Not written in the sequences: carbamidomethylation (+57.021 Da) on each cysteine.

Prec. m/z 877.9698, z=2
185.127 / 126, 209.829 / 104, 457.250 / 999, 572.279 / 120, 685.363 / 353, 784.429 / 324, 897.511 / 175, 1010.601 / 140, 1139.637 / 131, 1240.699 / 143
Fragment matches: 185.127 [b2]; 457.250 [y4]; 572.279 [y5]; 685.363 [y6]; 784.429 [y7]; 897.511 [y8]; 1010.601 [y9]; 1139.637 [y10]; 1240.699 [y11]
Potential peptides:
1) LAAGDSTELLVLDPQGR	almost certain
Modifications: none
Calculated mass: 1753.9210 Da
Precursor mass error: +2.3 ppm
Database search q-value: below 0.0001
Neutral mass: 1753.925 Da
Order not fixed by the main ion series: L1-A2, A3-S6, P14-R17

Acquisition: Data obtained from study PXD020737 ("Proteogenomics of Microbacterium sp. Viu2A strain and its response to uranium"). The biological material was derived from Microbacterium sp. Protein digestion was performed with trypsin. The measurements were made on Q Exactive HF.